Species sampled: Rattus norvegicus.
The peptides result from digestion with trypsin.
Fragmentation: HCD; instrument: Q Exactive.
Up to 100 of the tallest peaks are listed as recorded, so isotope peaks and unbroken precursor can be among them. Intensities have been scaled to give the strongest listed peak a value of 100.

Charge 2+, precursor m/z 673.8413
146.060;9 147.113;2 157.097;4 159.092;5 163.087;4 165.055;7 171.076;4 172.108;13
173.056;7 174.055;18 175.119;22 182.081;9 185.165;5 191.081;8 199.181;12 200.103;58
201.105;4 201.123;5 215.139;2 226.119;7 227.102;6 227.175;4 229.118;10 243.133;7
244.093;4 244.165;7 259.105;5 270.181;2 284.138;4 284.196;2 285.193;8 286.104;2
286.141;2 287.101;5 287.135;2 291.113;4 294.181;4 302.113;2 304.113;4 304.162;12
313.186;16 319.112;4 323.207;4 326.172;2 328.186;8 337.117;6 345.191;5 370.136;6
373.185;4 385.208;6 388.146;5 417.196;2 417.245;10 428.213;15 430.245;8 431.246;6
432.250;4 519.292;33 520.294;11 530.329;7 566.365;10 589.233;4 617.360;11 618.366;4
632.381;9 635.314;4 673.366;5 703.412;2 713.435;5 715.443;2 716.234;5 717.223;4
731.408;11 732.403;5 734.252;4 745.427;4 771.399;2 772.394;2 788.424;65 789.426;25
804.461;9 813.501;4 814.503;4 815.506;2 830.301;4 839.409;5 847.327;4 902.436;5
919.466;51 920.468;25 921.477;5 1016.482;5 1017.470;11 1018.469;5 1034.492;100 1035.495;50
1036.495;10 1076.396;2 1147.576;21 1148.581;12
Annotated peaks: 172.108 (a2); 175.119 (y1); 199.181 (int LI-CO); 200.103 (b2); 201.105 (b2 13C); 201.123 (int SL); 215.139 (int IE-CO); 227.175 (int LI); 229.118 (int ID); 243.133 (int IE); 259.105 (int GNS); 285.193 (a3); 287.135 (y2-NH3); 304.162 (y2); 313.186 (b3); 328.186 (int VID); 417.245 (y3); 428.213 (b4); 530.329 (y4); 617.360 (y5); 618.366 (y5 13C); 731.408 (y6); 771.399 (y7-NH3); 788.424 (y7); 789.426 (y7 13C); 902.436 (y8-NH3); 919.466 (y8); 920.468 (y8 13C); 921.477 (y8 13C2); 1016.482 (y9-H2O); 1017.470 (y9-NH3); 1018.469 (y9-NH3 13C); 1034.492 (y9); 1035.495 (y9 13C); 1036.495 (y9 13C2); 1147.576 (y10); 1148.581 (y10 13C)
Interpretation: (+43.01)-GVIDMGNSLIER 85%
Modifications: carbamylation on the N-terminus
Chemical formula: C55H95N17O20S
Calculated mass: 1345.6660 Da
Precursor error: +1.5 ppm
Matched intensity: 65%
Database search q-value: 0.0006
Observed mass: 1345.668 Da